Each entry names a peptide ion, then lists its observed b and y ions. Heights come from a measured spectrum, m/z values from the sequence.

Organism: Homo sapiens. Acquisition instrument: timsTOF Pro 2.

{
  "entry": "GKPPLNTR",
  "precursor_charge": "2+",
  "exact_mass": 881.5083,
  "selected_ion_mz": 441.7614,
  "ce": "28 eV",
  "msms": [[276.167, 64, "y2"], [390.210, 157, "y3"], [503.294, 354, "y4"], [600.346, 999, "y5"], [697.399, 649, "y6"]]
}

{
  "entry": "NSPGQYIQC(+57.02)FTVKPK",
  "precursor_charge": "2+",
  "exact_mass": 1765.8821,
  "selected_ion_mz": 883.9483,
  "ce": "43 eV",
  "msms": [[244.166, 913, "y2"], [372.261, 899, "y3"], [471.329, 856, "y4"], [484.215, 628, "b5"], [572.377, 400, "y5"], [647.278, 542, "b6"], [719.445, 557, "y6"], [760.362, 942, "b7"], [879.476, 157, "y7"], [1007.534, 999, "y8"], [1048.452, 300, "b9"], [1120.618, 856, "y9"], [1195.520, 314, "b10"], [1283.682, 628, "y10"], [1468.762, 314, "y12"], [1523.731, 185, "b13"]]
}

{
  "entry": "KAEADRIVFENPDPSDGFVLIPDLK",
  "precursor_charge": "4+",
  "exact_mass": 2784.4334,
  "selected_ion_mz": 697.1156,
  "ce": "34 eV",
  "msms": [[260.197, 146, "y2"], [329.182, 146, "b3"], [472.277, 666, "y4"], [580.309, 559, "b10(2+)"], [585.361, 653, "y5"], [637.330, 360, "b11(2+)"], [685.857, 160, "b12(2+)"], [698.445, 999, "y6"], [743.370, 799, "b13(2+)"], [797.513, 519, "y7"], [883.500, 533, "b8"], [921.437, 759, "b17(2+)"], [1030.568, 160, "b9"]]
}

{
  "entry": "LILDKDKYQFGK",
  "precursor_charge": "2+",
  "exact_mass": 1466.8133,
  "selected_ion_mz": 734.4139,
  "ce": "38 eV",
  "msms": [[227.175, 263, "b2"], [340.259, 768, "b3"], [351.203, 662, "y3"], [455.286, 515, "b4"], [479.261, 305, "y4"], [642.325, 358, "y5"], [698.408, 999, "b6"], [770.420, 252, "y6"], [826.503, 410, "b7"], [885.446, 568, "y7"], [989.567, 273, "b8"], [1013.541, 116, "y8"], [1117.625, 210, "b9"], [1128.568, 221, "y9"], [1241.652, 231, "y10"]]
}

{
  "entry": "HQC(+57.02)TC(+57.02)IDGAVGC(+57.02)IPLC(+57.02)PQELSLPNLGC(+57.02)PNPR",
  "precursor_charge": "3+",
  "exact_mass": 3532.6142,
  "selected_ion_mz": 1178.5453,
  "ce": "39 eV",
  "msms": [[483.267, 305, "y4"], [512.753, 305, "y9(2+)"], [569.295, 472, "y10(2+)"], [571.740, 583, "b10(2+)"], [643.298, 541, "y5"], [700.320, 291, "y6"], [800.318, 278, "b6"], [846.430, 611, "y15(2+)"], [915.345, 347, "b7"], [926.446, 278, "y16(2+)"], [927.447, 347, "y8"], [1024.499, 611, "y9"], [1031.514, 638, "y18(2+)"], [1137.583, 208, "y10"], [1142.472, 139, "b10"], [1155.510, 652, "b20(2+)"], [1196.582, 666, "y21(2+)"], [1199.026, 597, "b21(2+)"], [1199.493, 444, "b11"], [1224.615, 319, "y11"], [1246.116, 860, "y22(2+)"], [1255.568, 139, "b22(2+)"], [1281.635, 347, "y23(2+)"], [1359.524, 305, "b12"], [1417.658, 333, "b25(2+)"], [1472.608, 153, "b13"], [1526.184, 999, "b27(2+)"], [1682.745, 652, "b15"]]
}

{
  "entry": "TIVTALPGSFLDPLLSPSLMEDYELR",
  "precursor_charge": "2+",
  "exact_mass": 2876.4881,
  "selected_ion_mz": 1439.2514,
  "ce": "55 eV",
  "msms": [[417.246, 795, "y3"], [486.292, 290, "b5"], [580.309, 172, "y4"], [599.376, 999, "b6"], [696.429, 247, "b7"], [824.378, 107, "y6"], [840.483, 236, "b9"], [1100.635, 118, "b11"], [1215.662, 247, "b12"], [1252.588, 118, "y10"], [1339.620, 107, "y11"], [1538.883, 408, "b15"], [1625.915, 290, "b16"]]
}

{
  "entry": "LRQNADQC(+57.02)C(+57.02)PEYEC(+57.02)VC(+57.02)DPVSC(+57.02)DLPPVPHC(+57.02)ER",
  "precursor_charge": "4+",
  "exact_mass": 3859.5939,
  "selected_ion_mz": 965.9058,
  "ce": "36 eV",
  "msms": [[301.129, 265, "y4(2+)"], [349.656, 955, "y5(2+)"], [398.251, 327, "b3"], [413.712, 999, "b7(2+)"], [493.727, 283, "b8(2+)"], [496.243, 760, "y8(2+)"], [512.294, 389, "b4"], [573.743, 893, "b9(2+)"], [583.331, 97, "b5"], [622.269, 248, "b10(2+)"], [686.790, 433, "b11(2+)"], [690.313, 424, "y11(2+)"], [698.304, 327, "y5"], [698.358, 345, "b6"], [733.829, 362, "y12(2+)"], [768.322, 407, "b12(2+)"], [826.417, 239, "b7"], [831.890, 672, "y14(2+)"], [832.843, 88, "b13(2+)"], [889.403, 88, "y15(2+)"], [962.393, 300, "b15(2+)"], [969.419, 371, "y16(2+)"], [986.447, 230, "b8"], [991.478, 433, "y8"], [1018.953, 628, "y17(2+)"], [1042.408, 212, "b16(2+)"], [1098.968, 548, "y18(2+)"], [1099.922, 248, "b17(2+)"], [1104.562, 477, "y9"], [1146.478, 230, "b9"], [1148.448, 239, "b18(2+)"], [1163.490, 495, "y19(2+)"], [1197.982, 97, "b19(2+)"], [1241.498, 212, "b20(2+)"], [1245.021, 186, "y20(2+)"], [1309.543, 389, "y21(2+)"], [1358.069, 407, "y22(2+)"], [1379.027, 469, "b22(2+)"], [1435.569, 177, "b23(2+)"], [1438.084, 88, "y23(2+)"], [1518.100, 230, "y24(2+)"], [1662.773, 88, "y14"], [1664.679, 203, "b13"]]
}

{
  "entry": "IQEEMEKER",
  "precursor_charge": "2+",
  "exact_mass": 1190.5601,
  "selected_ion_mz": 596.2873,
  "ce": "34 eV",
  "msms": [[371.193, 152, "b3"], [432.257, 291, "y3"], [500.235, 529, "b4"], [561.299, 701, "y4"], [631.276, 298, "b5"], [692.340, 450, "y5"], [821.382, 999, "y6"], [950.425, 827, "y7"], [1078.483, 205, "y8"]]
}

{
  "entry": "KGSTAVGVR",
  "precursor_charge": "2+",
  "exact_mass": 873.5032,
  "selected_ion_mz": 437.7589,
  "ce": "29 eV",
  "msms": [[273.156, 34, "b3"], [274.187, 40, "y2"], [331.209, 254, "y3"], [430.277, 299, "y4"], [445.241, 155, "b5"], [501.314, 396, "y5"], [544.309, 55, "b6"], [601.330, 87, "b7"], [602.362, 305, "y6"], [689.394, 658, "y7"], [700.399, 58, "b8"], [746.416, 999, "y8"]]
}

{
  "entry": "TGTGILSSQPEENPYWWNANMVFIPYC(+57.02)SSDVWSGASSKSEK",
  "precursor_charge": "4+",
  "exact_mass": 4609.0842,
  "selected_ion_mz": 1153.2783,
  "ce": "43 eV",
  "msms": [[430.230, 879, "b5"], [1200.574, 910, "b12"], [1332.607, 477, "y24(2+)"], [1454.676, 999, "y14"], [1518.686, 850, "y26(2+)"], [1648.744, 522, "y28(2+)"]]
}

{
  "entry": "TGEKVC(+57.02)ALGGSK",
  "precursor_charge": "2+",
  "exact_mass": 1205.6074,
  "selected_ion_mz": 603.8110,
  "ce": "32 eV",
  "msms": [[288.119, 212, "b3"], [291.166, 143, "y3"], [348.188, 853, "y4"], [416.214, 89, "b4"], [461.272, 451, "y5"], [515.282, 336, "b5"], [532.309, 876, "y6"], [675.313, 297, "b6"], [692.340, 999, "y7"], [746.350, 123, "b7"], [791.408, 448, "y8"], [859.434, 104, "b8"], [919.503, 189, "y9"], [973.477, 189, "b10"], [1048.546, 85, "y10"], [1105.567, 39, "y11"]]
}

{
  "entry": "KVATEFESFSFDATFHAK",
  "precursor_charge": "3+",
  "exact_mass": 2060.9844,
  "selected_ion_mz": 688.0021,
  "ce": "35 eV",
  "msms": [[299.208, 464, "b3"], [355.209, 827, "y3"], [395.198, 242, "y7(2+)"], [400.255, 131, "b4"], [403.208, 101, "b7(2+)"], [446.724, 293, "b8(2+)"], [468.732, 858, "y8(2+)"], [502.277, 726, "y4"], [512.248, 797, "y9(2+)"], [529.298, 969, "b5"], [603.325, 535, "y5"], [629.299, 131, "y11(2+)"], [674.362, 696, "y6"], [676.366, 424, "b6"], [789.389, 101, "y7"], [805.409, 494, "b7"], [892.441, 999, "b8"], [936.457, 717, "y8"], [1023.489, 555, "y9"], [1039.510, 282, "b9"], [1126.542, 222, "b10"], [1170.558, 464, "y10"], [1257.590, 474, "y11"], [1386.632, 101, "y12"]]
}

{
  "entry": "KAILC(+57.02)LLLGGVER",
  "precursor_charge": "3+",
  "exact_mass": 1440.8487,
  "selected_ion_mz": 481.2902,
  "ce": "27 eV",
  "msms": [[517.273, 346, "y5"], [586.338, 306, "b5"], [630.357, 999, "y6"], [699.422, 280, "b6"], [812.506, 346, "b7"]]
}

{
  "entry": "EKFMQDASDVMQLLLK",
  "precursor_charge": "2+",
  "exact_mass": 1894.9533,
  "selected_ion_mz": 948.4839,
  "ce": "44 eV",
  "msms": [[260.197, 480, "y2"], [373.281, 285, "y3"], [405.213, 402, "b3"], [536.254, 999, "b4"], [614.424, 700, "y5"], [664.312, 337, "b5"], [745.464, 584, "y6"], [779.339, 545, "b6"], [959.559, 947, "y8"], [1046.591, 143, "y9"], [1052.435, 130, "b9"], [1151.504, 765, "b10"], [1232.656, 350, "y11"], [1638.823, 298, "y14"]]
}